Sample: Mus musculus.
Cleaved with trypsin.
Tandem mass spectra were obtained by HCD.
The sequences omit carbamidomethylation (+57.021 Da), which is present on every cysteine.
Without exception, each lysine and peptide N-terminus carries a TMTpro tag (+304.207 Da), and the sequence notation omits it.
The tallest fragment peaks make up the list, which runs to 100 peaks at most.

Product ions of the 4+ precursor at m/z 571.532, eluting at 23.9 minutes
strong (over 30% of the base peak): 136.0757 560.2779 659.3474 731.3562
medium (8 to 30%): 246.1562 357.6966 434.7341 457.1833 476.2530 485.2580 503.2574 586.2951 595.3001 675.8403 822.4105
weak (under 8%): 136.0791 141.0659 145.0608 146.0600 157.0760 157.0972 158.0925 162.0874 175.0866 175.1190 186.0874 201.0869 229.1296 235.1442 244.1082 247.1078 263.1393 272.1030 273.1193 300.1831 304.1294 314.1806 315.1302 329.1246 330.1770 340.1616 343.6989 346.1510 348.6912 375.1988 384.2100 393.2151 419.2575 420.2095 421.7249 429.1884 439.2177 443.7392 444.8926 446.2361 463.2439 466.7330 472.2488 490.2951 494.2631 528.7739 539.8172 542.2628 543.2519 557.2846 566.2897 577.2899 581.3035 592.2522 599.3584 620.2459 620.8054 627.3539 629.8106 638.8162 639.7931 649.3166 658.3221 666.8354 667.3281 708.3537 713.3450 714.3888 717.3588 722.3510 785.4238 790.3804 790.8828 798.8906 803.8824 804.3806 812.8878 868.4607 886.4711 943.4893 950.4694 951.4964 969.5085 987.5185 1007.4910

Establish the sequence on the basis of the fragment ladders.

The precursor at m/z 571.532, charge 4+, has a neutral mass of 2282.099 Da.

Starting from water plus a proton (19.018), the y series reads from the C-terminus:
y1 175.1190: +156.1012 = R
y2 246.1562: +71.0372 = A
y3 375.1988: +129.0426 = E
y4 446.2361: +71.0373 = A
y5 503.2574: +57.0213 = G
y6 560.2779: +57.0205 = G
y7 659.3474: +99.0695 = V
y8 822.4105: +163.0631 = Y
y9 950.4694: +128.0589 = Q
y10 1007.4910: +57.0216 = G
The whole peptide (MH+) lies 1275.62 above the last y ion, matching a gap (residues unknown)

Reading from the N-terminal end, the b series starts at a proton (1.007):
b1 419.2575: +418.2502 = N with the terminal +304.21
b2 490.2951: +71.0376 = A
b3 627.3539: +137.0588 = H
b4 714.3888: +87.0349 = S
b5 785.4238: +71.0350 = A
b6 886.4711: +101.0473 = T
b7 987.5185: +101.0474 = T

b 987.5185 plus y 1007.4910 differs from the neutral mass plus two protons by 289.10 = a gap (residues unknown)

Combined: NAHSATT[289.10]GQYVGGAEAR. These steps give only the mass of each gap.

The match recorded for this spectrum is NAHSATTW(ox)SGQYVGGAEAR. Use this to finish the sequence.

- W(ox)S: calculated 289.106, observed 289.10
Calculated mass 2282.100 Da; observed 2282.099 Da.

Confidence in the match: strong
What each peak is: 136.0757 (Imm-Y), 145.0608 (int(SG)), 157.0972 (int(VG)), 158.0925 (y1-NH3), 175.1190 (y1), 186.0874 (int(GQ)), 201.0869 (int(AE)), 229.1296 (y2-NH3), 235.1442 (int(YV-CO)), 246.1562 (y2), 263.1393 (int(YV)), 273.1193 (int(SGQ)), 304.1294 (int(TW(ox))), 314.1806 (b3^2), 315.1302 (int(GGAE)), 330.1770 (y7^2), 348.6912 (b4-H2O^2), 357.6966 (b4^2), 375.1988 (y3), 384.2100 (b5-H2O^2), 393.2151 (b5^2), 419.2575 (b1), 434.7341 (b6-H2O^2), 443.7392 (b6^2), 446.2361 (y4), 466.7330 (y9-H2O^2), 485.2580 (b7-H2O^2), 490.2951 (b2), 494.2631 (b7^2), 503.2574 (y5), 542.2628 (y6-H2O), 543.2519 (y6-NH3), 560.2779 (y6), 586.2951 (b8-H2O^2), 595.3001 (b8^2), 599.3584 (a3), 627.3539 (b3), 629.8106 (b9-H2O^2), 638.8162 (b9^2), 639.7931 (y12-H2O^2), 658.3221 (b10-H2O^2), 659.3474 (y7), 667.3281 (b10^2), 714.3888 (b4), 722.3510 (b11-H2O^2), 731.3562 (b11^2), 785.4238 (b5), 803.8824 (b12-H2O^2), 804.3806 (b12-NH3^2), 812.8878 (b12^2), 822.4105 (y8), 868.4607 (b6-H2O), 886.4711 (b6), 950.4694 (y9), 969.5085 (b7-H2O), 987.5185 (b7), 1007.4910 (y10)